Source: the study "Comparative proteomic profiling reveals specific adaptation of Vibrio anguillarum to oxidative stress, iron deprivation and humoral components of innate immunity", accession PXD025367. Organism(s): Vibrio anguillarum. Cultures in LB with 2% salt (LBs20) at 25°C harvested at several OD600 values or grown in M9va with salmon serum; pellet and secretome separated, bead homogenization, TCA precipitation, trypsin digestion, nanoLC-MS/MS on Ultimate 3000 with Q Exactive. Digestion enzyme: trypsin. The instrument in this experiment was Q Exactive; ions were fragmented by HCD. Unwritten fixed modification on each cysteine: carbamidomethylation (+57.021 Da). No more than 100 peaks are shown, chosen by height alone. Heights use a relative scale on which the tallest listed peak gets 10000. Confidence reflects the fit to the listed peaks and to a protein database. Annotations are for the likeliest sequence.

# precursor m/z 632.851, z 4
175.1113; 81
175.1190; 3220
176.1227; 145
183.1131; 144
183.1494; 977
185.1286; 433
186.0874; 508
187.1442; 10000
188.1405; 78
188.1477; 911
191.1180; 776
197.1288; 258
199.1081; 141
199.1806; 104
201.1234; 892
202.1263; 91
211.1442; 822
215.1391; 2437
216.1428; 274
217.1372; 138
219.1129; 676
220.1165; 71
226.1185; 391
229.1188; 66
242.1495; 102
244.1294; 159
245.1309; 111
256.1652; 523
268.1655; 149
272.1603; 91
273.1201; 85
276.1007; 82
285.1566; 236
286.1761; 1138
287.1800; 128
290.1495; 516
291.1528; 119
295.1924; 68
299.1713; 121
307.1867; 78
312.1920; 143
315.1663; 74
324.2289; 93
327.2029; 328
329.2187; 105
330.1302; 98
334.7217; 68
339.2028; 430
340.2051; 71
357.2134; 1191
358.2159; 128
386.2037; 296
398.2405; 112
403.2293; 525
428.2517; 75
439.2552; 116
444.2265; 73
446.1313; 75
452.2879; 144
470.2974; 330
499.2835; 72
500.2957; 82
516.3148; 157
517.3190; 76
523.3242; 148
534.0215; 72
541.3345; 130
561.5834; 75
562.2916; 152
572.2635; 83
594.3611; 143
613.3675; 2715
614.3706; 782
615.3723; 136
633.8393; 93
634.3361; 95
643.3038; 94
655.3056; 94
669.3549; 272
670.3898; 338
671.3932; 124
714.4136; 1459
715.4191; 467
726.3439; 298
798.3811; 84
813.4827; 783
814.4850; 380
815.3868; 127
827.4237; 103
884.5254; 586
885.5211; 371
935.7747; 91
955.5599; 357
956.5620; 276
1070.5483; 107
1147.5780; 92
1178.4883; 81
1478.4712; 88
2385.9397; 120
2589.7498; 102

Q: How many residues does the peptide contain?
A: The peptide has 26 residues.

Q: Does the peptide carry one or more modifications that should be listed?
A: Nope.

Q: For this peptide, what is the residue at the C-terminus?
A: Arginine, i.e. R.

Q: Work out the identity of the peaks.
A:
  175.1190 y1 +R
  290.1495 y2 +D
  403.2293 y3 +L
  516.3148 y4 +I
  613.3675 y5 +P
  307.1867 y5^2
  714.4136 y6 +T
  813.4827 y7 +V
  884.5254 y8 +A
  955.5599 y9 +A
  215.1391 b2 +TI
  286.1761 b3 +A
  357.2134 b4 +A
  470.2974 b5 +I
  541.3345 b6 +A
  273.1201 y2-NH3
  386.2037 y3-NH3
  499.2835 y4-NH3
  398.2405 y7-H2O^2
  197.1288 b2-H2O
  268.1655 b3-H2O
  339.2028 b4-H2O
  452.2879 b5-H2O
  523.3242 b6-H2O
  594.3611 b7-H2O
  669.3549 b15-H2O^2
  187.1442 a2
  329.2187 a4
  183.1131 int. VT-H2O
  183.1494 int. PI-CO
  185.1286 int. IA
  191.1180 int. AF-CO
  199.1081 int. TP
  201.1234 int. VT
  211.1442 int. PI
  219.1129 int. AF
  229.1188 int. LD
  242.1495 int. AAV
  244.1294 int. DK
  256.1652 int. IAA
  272.1603 int. AVT
  312.1920 int. TPI
  315.1663 int. AATA
  324.2289 int. PIL
  327.2029 int. AAIA
  439.2552 int. PILD
  176.1227 y1+i
  188.1477 a2+i
  202.1263 int. VT+i
  216.1428 b2+i
  220.1165 int. AF+i
  287.1800 b3+i
  291.1528 y2+i
  340.2051 b4-H2O+i
  358.2159 b4+i
  517.3190 y4+i
  614.3706 y5+i
  615.3723 y5+2i
  715.4191 y6+i
  814.4850 y7+i
  885.5211 y8+i
  956.5620 y9+i

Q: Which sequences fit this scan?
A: TIAAIAAGDKEAATAAFAAVTPILDR
ID confidence: 99%

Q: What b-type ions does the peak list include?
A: b2, b3, b4, b5 and b6.

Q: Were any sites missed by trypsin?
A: The chain stayed uncut after K10, which makes 1.

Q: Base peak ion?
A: m/z 187.1442 is identified as a2, representing the first 2 residues (TI), charge 1+, minus CO.

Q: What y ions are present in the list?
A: y1, y2, y3, y4, y5, y6, y7, y8 and y9.